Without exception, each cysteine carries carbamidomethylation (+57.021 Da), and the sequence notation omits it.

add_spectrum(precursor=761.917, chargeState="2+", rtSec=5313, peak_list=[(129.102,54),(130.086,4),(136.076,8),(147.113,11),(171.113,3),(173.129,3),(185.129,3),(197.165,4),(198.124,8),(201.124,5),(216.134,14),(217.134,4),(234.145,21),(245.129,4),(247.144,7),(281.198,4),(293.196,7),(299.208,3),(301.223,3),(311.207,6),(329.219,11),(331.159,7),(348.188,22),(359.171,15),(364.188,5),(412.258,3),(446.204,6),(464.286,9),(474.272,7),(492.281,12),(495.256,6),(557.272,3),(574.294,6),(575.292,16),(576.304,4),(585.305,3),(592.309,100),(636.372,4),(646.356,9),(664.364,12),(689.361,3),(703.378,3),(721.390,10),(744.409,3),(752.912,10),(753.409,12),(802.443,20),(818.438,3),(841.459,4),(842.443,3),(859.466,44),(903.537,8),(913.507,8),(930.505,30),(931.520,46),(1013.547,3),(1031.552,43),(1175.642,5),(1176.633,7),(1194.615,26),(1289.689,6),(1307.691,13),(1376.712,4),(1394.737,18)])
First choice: KSLYTAGPLPFNSK [near certain, 99%]
Intensity explained: 90%; Bond coverage: 13 of 13; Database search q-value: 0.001; Measured neutral mass: 1521.819 Da
Ions assigned: [(147.113, "y1 +K"), (234.145, "y2 +S"), (348.188, "y3 +N"), (495.256, "y4 +F"), (592.309, "y5 +P"), (802.443, "y7 +PL"), (859.466, "y8 +G"), (930.505, "y9 +A"), (1031.552, "y10 +T"), (1194.615, "y11 +Y"), (1307.691, "y12 +L"), (1394.737, "y13 +S"), (216.134, "b2 +KS"), (329.219, "b3 +L"), (492.281, "b4 +Y"), (664.364, "b6 +TA"), (721.390, "b7 +G"), (818.438, "b8 +P"), (931.520, "b9 +L"), (1175.642, "b11 +PF"), (1289.689, "b12 +N"), (1376.712, "b13 +S"), (129.102, "y1-H2O"), (130.086, "y1-NH3"), (331.159, "y3-NH3"), (574.294, "y5-H2O"), (841.459, "y8-H2O"), (842.443, "y8-NH3"), (1013.547, "y10-H2O"), (689.361, "y13-NH3++"), (198.124, "b2-H2O"), (311.207, "b3-H2O"), (474.272, "b4-H2O"), (576.304, "b5-NH3"), (646.356, "b6-H2O"), (703.378, "b7-H2O"), (913.507, "b9-H2O"), (301.223, "a3"), (464.286, "a4"), (636.372, "a6"), (752.912, "precursor-H2O++"), (753.409, "precursor-NH3++"), (173.129, "internal SL-CO"), (201.124, "internal SL"), (217.134, "internal PF-CO"), (245.129, "internal PF"), (359.171, "internal PFN"), (364.188, "internal SLY"), (446.204, "internal PFNS"), (136.076, "imm(Y)")]

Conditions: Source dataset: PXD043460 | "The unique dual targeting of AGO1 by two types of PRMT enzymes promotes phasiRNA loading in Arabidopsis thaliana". Sample: Arabidopsis thaliana. Sample conditions: extract: in-gel trypsin digest. Proteolytic enzyme: trypsin. Instrument for these spectra: Q Exactive.